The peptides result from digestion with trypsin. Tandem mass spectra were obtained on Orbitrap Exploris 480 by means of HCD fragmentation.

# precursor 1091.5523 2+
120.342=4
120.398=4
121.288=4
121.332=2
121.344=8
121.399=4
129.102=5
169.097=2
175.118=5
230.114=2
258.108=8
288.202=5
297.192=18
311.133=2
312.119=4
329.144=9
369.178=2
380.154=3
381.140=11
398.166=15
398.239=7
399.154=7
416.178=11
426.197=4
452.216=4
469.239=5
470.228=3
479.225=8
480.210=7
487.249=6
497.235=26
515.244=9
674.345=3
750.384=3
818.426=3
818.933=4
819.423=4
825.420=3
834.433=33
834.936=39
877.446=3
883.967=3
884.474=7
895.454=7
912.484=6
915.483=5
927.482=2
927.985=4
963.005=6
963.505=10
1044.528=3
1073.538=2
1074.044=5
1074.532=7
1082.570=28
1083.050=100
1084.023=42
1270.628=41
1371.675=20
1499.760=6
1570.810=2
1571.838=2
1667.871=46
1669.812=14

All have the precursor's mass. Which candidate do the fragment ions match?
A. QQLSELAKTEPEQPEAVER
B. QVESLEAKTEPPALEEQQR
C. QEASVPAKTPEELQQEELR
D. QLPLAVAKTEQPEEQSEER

C

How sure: confident, 99%
Marked peaks:
- 169.097: int(PA)
- 175.118: y(1)+
- 230.114: a(2)+
- 258.108: b(2)+
- 288.202: y(2)+
- 297.192: int(PAK)
- 311.133: b(3)-H2O+
- 312.119: b(3)-NH3+
- 329.144: b(3)+
- 398.166: b(4)-H2O+
- 398.239: int(PAKT)
- 399.154: b(4)-NH3+
- 416.178: b(4)+
- 487.249: a(5)+
- 497.235: b(5)-H2O+
- 515.244: b(5)+
- 674.345: y(5)+
- 750.384: y(12)++
- 825.420: y(14)-H2O++
- 834.433: y(14)++
- 834.936: y(14)++ isotope
- 883.967: y(15)++
- 884.474: y(15)++ isotope
- 895.454: b(9)-NH3+
- 912.484: b(9)+
- 915.483: y(7)+
- 927.482: y(16)++
- 927.985: y(16)++ isotope
- 963.005: y(17)++
- 963.505: y(17)++ isotope
- 1044.528: y(8)+
- 1083.050: p-NH3++
- 1270.628: y(10)+
- 1371.675: y(11)+
- 1499.760: y(12)+
- 1570.810: y(13)+
- 1667.871: y(14)+